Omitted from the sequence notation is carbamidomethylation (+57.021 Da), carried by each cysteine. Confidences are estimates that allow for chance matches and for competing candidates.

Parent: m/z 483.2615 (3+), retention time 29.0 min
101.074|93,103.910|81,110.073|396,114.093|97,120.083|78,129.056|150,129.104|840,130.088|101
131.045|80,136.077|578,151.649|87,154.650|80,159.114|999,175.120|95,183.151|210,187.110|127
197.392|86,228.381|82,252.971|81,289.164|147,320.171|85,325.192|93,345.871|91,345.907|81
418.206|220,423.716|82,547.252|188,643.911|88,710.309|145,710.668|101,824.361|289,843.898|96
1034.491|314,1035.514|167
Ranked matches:
#1 SVVKPLNYEENR (prob. 0.99)
Modified residues: none | Monoisotopic mass: 1446.7467 Da | Precursor mass error: +11.0 ppm | Backbone bonds with an ion: 8 of 11 | Organism: Homo sapiens | Peptide ends: one end was not made by the enzyme
Interpreted peaks:
101.074|93 [unassigned],103.910|81 [unassigned],110.073|396 [unassigned],114.093|97 [unassigned],120.083|78 [unassigned],129.056|150 [unassigned],129.104|840 [unassigned],130.088|101 [unassigned]
131.045|80 [unassigned],136.077|578 [imm(Y)],151.649|87 [unassigned],154.650|80 [unassigned],159.114|999 [a2],175.120|95 [y1],183.151|210 [unassigned],187.110|127 [b2]
197.392|86 [unassigned],228.381|82 [unassigned],252.971|81 [unassigned],289.164|147 [y2],320.171|85 [unassigned],325.192|93 [int. PLN],345.871|91 [unassigned],345.907|81 [unassigned]
418.206|220 [y3],423.716|82 [unassigned],547.252|188 [y4],643.911|88 [unassigned],710.309|145 [y5],710.668|101 [unassigned],824.361|289 [y6],843.898|96 [unassigned]
1034.491|314 [y8],1035.514|167 [unassigned]

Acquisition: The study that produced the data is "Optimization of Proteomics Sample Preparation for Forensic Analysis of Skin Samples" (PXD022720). organism=Homo sapiens. The protease used was trypsin. MS/MS acquired on Q Exactive.